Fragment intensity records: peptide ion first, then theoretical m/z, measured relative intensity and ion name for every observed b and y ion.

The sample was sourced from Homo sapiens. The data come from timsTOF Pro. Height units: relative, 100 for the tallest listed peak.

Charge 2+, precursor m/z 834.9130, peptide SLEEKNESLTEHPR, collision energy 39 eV
[272.172,51] = y2
[409.231,70] = y3
[459.209,53] = b4
[538.273,25] = y4
[587.304,61] = b5
[639.321,36] = y5
[701.346,43] = b6
[752.405,36] = y6
[830.389,9] = b7
[839.437,100] = y7
[968.480,32] = y8
[1082.522,39] = y9
[1210.617,40] = y10
[1260.595,10] = b11
[1339.660,21] = y11
[1397.654,24] = b12
[1468.703,19] = y12

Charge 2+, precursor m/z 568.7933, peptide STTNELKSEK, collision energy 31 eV
[363.187,100] = y3
[491.282,67] = y4
[533.220,64] = b5
[604.366,43] = y5
[733.409,74] = y6
[847.452,71] = y7
[948.500,78] = y8

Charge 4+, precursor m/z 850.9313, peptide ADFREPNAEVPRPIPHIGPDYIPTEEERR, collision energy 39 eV
[310.145,33] = b5++
[331.220,30] = y2
[410.201,51] = y6++
[451.212,37] = b8++
[458.728,88] = y7++
[490.241,89] = b4
[515.733,61] = b9++
[589.305,34] = y4
[596.801,100] = y9++
[619.283,64] = b5
[691.844,46] = b12++
[702.841,84] = y11++
[731.352,82] = y12++
[796.913,55] = b14++
[830.379,34] = b7
[845.439,53] = b15++
[904.950,51] = y15++
[913.968,30] = b16++
[916.448,51] = y7
[970.510,72] = b17++
[999.021,64] = b18++
[1010.018,59] = y17++
[1030.459,13] = b9
[1105.061,29] = b20++
[1129.527,61] = b10

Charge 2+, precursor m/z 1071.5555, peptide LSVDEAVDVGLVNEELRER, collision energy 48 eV
[415.219,53] = b4
[573.347,100] = y4
[615.298,68] = b6
[702.389,59] = y5
[829.394,80] = b8
[1098.568,17] = b11

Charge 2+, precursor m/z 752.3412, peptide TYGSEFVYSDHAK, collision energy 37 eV
[409.172,59] = b4
[470.236,38] = y4
[538.214,36] = b5
[557.268,73] = y5
[720.331,71] = y6
[819.400,36] = y7
[966.468,100] = y8
[1095.510,32] = y9
[1239.564,19] = y11

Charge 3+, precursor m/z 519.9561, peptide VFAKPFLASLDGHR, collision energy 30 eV
[247.144,28] = b2
[312.178,12] = y2
[318.181,25] = b3
[345.702,40] = b6++
[369.199,5] = y3
[402.244,43] = b7++
[446.276,19] = b4
[484.226,88] = y4
[556.796,29] = y10++
[597.310,13] = y5
[620.844,22] = y11++
[656.362,12] = y12++
[684.342,100] = y6
[690.397,36] = b6
[729.896,12] = y13++
[755.379,23] = y7
[803.481,5] = b7
[868.464,24] = y8
[1015.532,16] = y9
[1112.585,5] = y10

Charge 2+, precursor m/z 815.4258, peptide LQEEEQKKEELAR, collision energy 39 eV
[242.150,100] = b2
[359.240,67] = y3
[371.193,27] = b3
[488.283,27] = y4
[500.235,12] = b4
[617.325,46] = y5
[629.278,26] = b5
[745.420,70] = y6
[757.336,46] = b6
[873.515,43] = y7
[885.431,59] = b7
[1001.574,57] = y8
[1013.526,34] = b8
[1130.616,24] = y9
[1142.569,50] = b9
[1259.659,43] = y10
[1271.611,26] = b10
[1388.702,11] = y11

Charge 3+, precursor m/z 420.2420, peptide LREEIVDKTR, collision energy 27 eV
[404.262,57] = y3
[428.232,54] = b7++
[519.289,57] = y4
[528.278,100] = b4
[573.317,68] = y9++
[618.357,56] = y5
[641.362,88] = b5
[731.441,52] = y6
[740.430,87] = b6

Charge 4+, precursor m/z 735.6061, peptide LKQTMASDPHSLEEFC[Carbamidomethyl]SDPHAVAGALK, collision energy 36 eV
[236.150,26] = b4++
[242.186,39] = b2
[260.197,25] = y2
[331.234,43] = y3
[370.245,44] = b3
[383.732,34] = y8++
[388.255,39] = y4
[432.259,100] = y9++
[438.218,25] = b8++
[459.293,17] = y5
[471.293,22] = b4
[533.288,30] = y11++
[555.274,36] = b10++
[558.361,6] = y6
[602.333,23] = b5
[613.303,53] = y12++
[629.398,34] = y7
[673.370,41] = b6
[719.853,27] = b13++
[751.359,30] = y14++
[766.457,7] = y8
[784.375,25] = b14++
[815.880,26] = y15++
[863.510,50] = y9
[872.422,32] = y16++
[875.429,31] = b8
[915.938,42] = y17++
[937.924,53] = b16++
[972.482,6] = b9
[1032.994,28] = y19++
[1038.954,6] = b18++
[1156.010,19] = b20++
[1169.542,33] = y22++
[1235.062,13] = y23++
[1372.668,23] = y13
[1501.710,7] = y14

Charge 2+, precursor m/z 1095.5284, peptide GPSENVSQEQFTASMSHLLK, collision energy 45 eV
[373.281,100] = y3
[485.199,98] = b5
[510.340,48] = y4
[584.267,48] = b6
[597.372,62] = y5
[671.299,50] = b7
[728.412,52] = y6
[799.358,20] = b8
[815.444,46] = y7
[928.401,64] = b9
[987.529,24] = y9
[1134.598,20] = y10
[1304.575,64] = b12
[1375.612,82] = b13
[1391.699,84] = y12

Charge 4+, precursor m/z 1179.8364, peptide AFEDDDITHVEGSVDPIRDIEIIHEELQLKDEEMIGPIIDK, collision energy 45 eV
[375.224,24] = y3
[488.308,14] = y4
[642.382,40] = y6
[693.236,50] = b6
[755.466,40] = y7
[806.320,19] = b7
[871.474,100] = y15++
[886.507,32] = y8
[907.368,49] = b8
[1056.479,43] = b19++
[1143.495,29] = b10
[1177.543,11] = b21++
[1182.130,75] = y20++
[1246.651,11] = y21++
[1387.714,27] = y12

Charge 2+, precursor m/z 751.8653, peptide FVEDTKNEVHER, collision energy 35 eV
[247.144,33] = b2
[304.162,16] = y2
[376.187,81] = b3
[441.220,36] = y3
[491.214,100] = b4
[540.289,16] = y4
[592.261,94] = b5
[669.331,71] = y5
[720.356,14] = b6
[783.374,64] = y6
[911.469,75] = y7
[963.442,14] = b8
[1012.517,49] = y8
[1127.544,57] = y9